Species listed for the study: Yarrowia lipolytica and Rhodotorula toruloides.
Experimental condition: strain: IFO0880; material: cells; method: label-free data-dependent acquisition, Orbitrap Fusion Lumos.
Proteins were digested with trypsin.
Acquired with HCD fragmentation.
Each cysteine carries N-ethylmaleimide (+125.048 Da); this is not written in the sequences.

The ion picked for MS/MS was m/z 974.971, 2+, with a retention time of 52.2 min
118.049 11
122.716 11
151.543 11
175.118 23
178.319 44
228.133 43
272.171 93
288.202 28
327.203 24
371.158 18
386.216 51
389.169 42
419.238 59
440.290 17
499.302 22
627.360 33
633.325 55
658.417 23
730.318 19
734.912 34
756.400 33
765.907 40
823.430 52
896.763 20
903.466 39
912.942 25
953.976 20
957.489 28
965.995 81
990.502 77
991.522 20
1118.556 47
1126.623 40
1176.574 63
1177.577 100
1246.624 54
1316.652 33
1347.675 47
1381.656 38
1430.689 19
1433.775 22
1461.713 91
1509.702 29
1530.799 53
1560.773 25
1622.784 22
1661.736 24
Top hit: SSVDVNTQQSFEQLNPR
Confidence in the match: almost certain
Elemental formula: C81H129N25O31
Calculated monoisotopic mass: 1947.9286 Da
Intensity explained: 38%
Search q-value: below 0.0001
Observed mass: 1947.927 Da
Peptide ends: one end was not made by the enzyme
Identified fragments: 272.171 is y2, 1461.713 is y12, 990.502 is y8, 1246.624 is y10, 386.216 is y3, 1118.556 is y9, 1347.675 is y11, 389.169 is b4, 903.466 is y7, 627.360 is y5, 756.400 is y6, 1560.773 is y13, 175.118 is y1, 499.302 is y4, 371.158 is b4-H2O